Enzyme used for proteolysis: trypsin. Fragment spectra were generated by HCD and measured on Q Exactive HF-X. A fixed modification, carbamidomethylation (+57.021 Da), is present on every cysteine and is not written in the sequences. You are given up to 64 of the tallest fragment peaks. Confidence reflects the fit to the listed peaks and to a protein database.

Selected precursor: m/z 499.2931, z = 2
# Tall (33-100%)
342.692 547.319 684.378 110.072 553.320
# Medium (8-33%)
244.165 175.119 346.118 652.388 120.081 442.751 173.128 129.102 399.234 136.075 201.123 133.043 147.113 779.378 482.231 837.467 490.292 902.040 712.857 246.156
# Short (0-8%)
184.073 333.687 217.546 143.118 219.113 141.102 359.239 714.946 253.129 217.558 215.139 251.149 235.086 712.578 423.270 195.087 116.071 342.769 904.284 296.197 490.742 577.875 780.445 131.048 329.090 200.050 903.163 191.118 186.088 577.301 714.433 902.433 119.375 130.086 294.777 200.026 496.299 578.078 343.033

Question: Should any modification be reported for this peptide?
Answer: Negative.

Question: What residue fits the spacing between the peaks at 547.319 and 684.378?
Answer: The difference is 137.059, which corresponds to histidine (H), residue mass 137.059.

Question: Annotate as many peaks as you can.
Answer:
- 175.119: y1
- 547.319: y5
- 684.378: y6
- 342.692: y6^2
- 399.234: y7^2
- 442.751: y8^2
- 201.123: b2
- 333.687: y6-H2O^2
- 296.197: b3-H2O
- 173.128: a2
- 195.087: int(HG)
- 215.139: int(TL)
- 251.149: int(IH)
- 110.072: Imm-H

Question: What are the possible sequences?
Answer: LSIHGTTLR (prob. 99%)

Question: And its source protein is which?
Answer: Quinone oxidoreductase (A0A0F7STW2), residues 328 to 336.

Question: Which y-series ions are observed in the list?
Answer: y1, y5, y6, y7 and y8.

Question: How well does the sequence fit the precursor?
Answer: The computed m/z is 499.2931; the error is therefore 0.0 ppm.